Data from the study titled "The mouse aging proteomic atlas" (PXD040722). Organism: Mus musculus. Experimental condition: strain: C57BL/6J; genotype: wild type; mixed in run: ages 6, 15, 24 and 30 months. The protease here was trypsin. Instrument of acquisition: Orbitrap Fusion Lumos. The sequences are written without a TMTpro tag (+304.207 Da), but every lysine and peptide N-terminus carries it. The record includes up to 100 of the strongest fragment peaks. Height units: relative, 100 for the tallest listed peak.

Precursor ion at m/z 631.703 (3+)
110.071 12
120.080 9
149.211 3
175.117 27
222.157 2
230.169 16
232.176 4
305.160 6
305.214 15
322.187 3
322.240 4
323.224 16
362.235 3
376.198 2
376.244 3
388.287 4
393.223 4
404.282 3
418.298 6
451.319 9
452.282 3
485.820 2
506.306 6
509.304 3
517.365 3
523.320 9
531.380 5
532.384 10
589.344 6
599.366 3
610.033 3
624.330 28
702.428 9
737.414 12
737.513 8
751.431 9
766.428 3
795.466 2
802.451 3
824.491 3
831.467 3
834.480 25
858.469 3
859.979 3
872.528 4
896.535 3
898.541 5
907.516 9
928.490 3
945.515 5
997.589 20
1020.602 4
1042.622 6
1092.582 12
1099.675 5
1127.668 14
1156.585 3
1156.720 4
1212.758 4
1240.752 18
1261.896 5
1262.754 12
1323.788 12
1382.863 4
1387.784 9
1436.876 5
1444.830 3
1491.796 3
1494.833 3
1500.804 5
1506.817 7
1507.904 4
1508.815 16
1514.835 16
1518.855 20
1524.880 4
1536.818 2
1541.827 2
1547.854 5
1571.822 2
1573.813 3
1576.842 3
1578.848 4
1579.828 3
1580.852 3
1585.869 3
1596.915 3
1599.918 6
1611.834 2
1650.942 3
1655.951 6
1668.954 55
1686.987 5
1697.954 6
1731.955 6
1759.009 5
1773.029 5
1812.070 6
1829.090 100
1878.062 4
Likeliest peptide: KFNELM(ox)IAFR
ID confidence: 90%
Mods: oxidation on M6 | Molecular formula: C75[13C]14H143N17[15N]4O21S | Theoretical neutral mass: 1892.0839 Da | Cleavages seen: 7 of 9 | Species: Mus musculus
Assigned peaks:
175.117: y(1)
1240.752: b(5)
305.214: cleaved tag
1127.668: b(4)
1323.788: b(6)-64
1092.582: y(9)-64
702.428: y(6)-64
120.080: immonium F
1387.784: b(6)
737.513: b(1)
589.344: y(5)-64
506.306: y(4)
305.160: y(2)-17
945.515: y(8)-64
1436.876: b(7)-64
1099.675: a(4)
1212.758: a(5)
1507.904: b(8)-64
393.223: y(3)
831.467: y(7)-64
766.428: y(6)
1156.585: y(9)
322.187: y(2)
376.198: y(3)-17